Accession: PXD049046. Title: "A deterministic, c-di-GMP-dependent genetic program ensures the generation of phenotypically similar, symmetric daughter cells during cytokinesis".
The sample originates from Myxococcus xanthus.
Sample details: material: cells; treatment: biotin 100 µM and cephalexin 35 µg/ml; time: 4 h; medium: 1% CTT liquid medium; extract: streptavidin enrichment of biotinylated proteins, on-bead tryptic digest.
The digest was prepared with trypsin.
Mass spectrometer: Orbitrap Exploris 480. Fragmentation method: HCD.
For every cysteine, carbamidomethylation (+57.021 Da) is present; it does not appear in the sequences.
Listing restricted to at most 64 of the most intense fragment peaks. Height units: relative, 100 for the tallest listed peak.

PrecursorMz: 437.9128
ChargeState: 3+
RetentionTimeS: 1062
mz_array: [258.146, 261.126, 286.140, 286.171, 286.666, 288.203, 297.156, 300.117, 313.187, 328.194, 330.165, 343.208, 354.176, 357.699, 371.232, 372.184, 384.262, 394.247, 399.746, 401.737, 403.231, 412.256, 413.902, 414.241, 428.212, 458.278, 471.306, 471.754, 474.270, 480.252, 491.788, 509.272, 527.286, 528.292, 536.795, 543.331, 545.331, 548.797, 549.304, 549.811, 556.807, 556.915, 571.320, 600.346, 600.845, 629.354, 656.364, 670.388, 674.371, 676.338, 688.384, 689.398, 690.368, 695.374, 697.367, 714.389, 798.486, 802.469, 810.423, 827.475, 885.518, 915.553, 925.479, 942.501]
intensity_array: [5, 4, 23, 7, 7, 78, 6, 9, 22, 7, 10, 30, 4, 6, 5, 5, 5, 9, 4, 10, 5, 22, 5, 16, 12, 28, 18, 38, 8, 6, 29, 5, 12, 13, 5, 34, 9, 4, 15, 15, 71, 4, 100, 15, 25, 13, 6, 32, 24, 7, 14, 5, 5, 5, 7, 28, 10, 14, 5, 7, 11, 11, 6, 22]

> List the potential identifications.
TLDPSKVPADLR
Conf.: 0.99

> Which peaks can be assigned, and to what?
288.203 = y2 | 300.117 = internal-DPS | 313.187 = internal-PSK | 328.194 = y9^3 | 330.165 = b3 | 399.746 = y7^2 | 403.231 = y3 | 412.256 = internal-PSKV | 428.212 = internal-DPSK | 474.270 = y4 | 491.788 = y9^2 | 549.304 = y10^2 | 549.811 = y10^2 13C | 571.320 = y5 | 656.364 = parent^2 | 670.388 = y6 | 798.486 = y7 | 885.518 = y8